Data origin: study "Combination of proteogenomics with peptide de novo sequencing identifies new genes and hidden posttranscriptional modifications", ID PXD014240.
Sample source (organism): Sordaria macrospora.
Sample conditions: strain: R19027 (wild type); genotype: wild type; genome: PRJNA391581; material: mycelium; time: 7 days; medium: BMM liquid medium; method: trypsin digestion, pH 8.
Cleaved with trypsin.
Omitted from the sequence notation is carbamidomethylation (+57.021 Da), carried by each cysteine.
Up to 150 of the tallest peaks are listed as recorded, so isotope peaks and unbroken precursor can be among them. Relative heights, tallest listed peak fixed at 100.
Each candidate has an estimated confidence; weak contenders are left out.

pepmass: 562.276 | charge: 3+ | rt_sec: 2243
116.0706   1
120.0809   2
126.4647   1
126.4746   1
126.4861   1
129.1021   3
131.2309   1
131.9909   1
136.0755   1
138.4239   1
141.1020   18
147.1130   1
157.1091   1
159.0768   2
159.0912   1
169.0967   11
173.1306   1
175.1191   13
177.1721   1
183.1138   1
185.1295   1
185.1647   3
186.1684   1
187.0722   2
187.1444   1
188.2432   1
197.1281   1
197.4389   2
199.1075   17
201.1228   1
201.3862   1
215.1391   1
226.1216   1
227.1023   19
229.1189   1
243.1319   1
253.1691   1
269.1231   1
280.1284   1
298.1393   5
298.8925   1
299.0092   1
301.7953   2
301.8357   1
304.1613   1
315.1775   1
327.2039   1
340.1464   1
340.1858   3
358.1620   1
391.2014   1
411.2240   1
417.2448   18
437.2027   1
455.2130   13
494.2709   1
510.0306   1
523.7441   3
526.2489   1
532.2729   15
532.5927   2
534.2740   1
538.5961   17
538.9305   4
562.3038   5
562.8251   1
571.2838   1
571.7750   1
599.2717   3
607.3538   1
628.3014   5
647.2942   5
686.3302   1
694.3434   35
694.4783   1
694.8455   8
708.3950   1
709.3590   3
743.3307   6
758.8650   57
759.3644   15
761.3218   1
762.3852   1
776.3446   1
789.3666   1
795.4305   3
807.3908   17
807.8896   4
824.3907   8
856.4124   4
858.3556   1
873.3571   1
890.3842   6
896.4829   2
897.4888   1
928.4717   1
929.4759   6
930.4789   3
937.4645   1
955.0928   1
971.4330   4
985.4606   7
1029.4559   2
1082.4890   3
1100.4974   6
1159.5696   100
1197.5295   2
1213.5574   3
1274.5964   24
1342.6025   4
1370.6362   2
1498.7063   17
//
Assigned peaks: 175.1191 y1 +R, 304.1613 y2 +E, 417.2448 y3 +L, 532.2729 y4 +D, 647.2942 y5 +D, 776.3446 y6 +E, 890.3842 y7 +N, 523.7441 y8++ +R, 1159.5696 y9 +I, 1274.5964 y10 +D, 694.3434 y11++ +L, 758.8650 y12++ +E, 807.3908 y13++ +P, 538.5961 y13+++, 169.0967 b2 +AP, 298.1393 b3 +E, 411.2240 b4 +L, 526.2489 b5 +D, 795.4305 b7 +IR, 157.1091 y1-H2O, 873.3571 y7-NH3, 1029.4559 y8-NH3, 571.2838 y9-H2O++, 571.7750 y9-NH3++, 1498.7063 y12-H2O, 280.1284 b3-H2O, 141.1020 a2, 199.1075 internal PE-CO, 201.1228 internal LD-CO, 215.1391 internal EL-CO, 227.1023 internal PE, 229.1189 internal LD, 243.1319 internal EL, 340.1858 internal PEL, 358.1620 internal ELD, 455.2130 internal PELD, 538.9305 y13+++ isotope, 694.8455 y11++ isotope, 759.3644 y12++ isotope, 807.8896 y13++ isotope
Assignment: APELDIRNEDDLER (high, 99%)
Modified residues: none
Chemical formula: C69H113N21O28
Cleavages seen: 13 of 13
Source protein: DUF7587 domain-containing protein (SMACR_09404, A0A8S8ZHV4)
Residues: 48-61
Precursor neutral mass: 1683.806 Da
Order not fixed by the main ion series: none